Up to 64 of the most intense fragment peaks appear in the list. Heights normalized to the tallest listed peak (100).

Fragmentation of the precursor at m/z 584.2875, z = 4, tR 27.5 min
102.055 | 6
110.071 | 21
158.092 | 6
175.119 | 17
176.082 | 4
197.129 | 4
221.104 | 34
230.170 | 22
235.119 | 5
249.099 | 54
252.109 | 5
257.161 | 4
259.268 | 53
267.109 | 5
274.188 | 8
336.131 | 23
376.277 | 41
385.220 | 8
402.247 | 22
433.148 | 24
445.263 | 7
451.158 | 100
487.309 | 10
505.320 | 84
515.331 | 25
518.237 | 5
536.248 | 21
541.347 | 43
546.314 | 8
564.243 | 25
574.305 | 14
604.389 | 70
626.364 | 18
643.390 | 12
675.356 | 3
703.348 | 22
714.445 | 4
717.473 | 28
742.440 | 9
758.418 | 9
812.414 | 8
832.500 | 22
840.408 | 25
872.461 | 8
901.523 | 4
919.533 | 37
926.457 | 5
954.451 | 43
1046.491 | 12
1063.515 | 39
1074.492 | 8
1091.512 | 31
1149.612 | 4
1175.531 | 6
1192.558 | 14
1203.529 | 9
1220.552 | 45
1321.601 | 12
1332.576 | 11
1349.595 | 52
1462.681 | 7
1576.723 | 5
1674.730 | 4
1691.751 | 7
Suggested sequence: (+229.16)-SQEEHNHEELNDQLQVR
Confidence: 99%
Elemental formula: C93[13C]4H153N30[15N]O36
Precursor error: +0.4 ppm
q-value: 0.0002
Measured neutral mass: 2333.121 Da
Order not fixed by the main ion series: S1-Q2
Fragment matches:
102.055 | 6 E immonium
110.071 | 21 H immonium
158.092 | 6 y1-NH3
175.119 | 17 y1
176.082 | 4 ?
197.129 | 4 ?
221.104 | 34 ?
230.170 | 22 whole tag
235.119 | 5 ?
249.099 | 54 ?
252.109 | 5 ?
257.161 | 4 y2-NH3
259.268 | 53 ?
267.109 | 5 ?
274.188 | 8 y2
336.131 | 23 ?
376.277 | 41 ?
385.220 | 8 y3-NH3
402.247 | 22 y3
433.148 | 24 ?
445.263 | 7 b2
451.158 | 100 ?
487.309 | 10 ?
505.320 | 84 ?
515.331 | 25 y4
518.237 | 5 ?
536.248 | 21 ?
541.347 | 43 ?
546.314 | 8 a3
564.243 | 25 ?
574.305 | 14 b3
604.389 | 70 ?
626.364 | 18 y5-NH3
643.390 | 12 y5
675.356 | 3 a4
703.348 | 22 b4
714.445 | 4 ?
717.473 | 28 ?
742.440 | 9 ?
758.418 | 9 y6
812.414 | 8 a5
832.500 | 22 ?
840.408 | 25 b5
872.461 | 8 y7
901.523 | 4 ?
919.533 | 37 ?
926.457 | 5 a6
954.451 | 43 b6
1046.491 | 12 ?
1063.515 | 39 a7
1074.492 | 8 b7-NH3
1091.512 | 31 b7
1149.612 | 4 ?
1175.531 | 6 ?
1192.558 | 14 a8
1203.529 | 9 b8-NH3
1220.552 | 45 b8
1321.601 | 12 a9
1332.576 | 11 b9-NH3
1349.595 | 52 b9
1462.681 | 7 b10
1576.723 | 5 b11
1674.730 | 4 b12-NH3
1691.751 | 7 b12

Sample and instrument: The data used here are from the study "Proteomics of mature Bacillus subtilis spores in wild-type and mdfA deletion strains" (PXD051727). The analysed material came from Bacillus subtilis PY79. Conditions of this sample: strain: PY79; material: mature spores; extract: high pH reversed-phase peptide fraction; fraction: 1. Digestion enzyme: trypsin. Acquisition instrument: Orbitrap Fusion.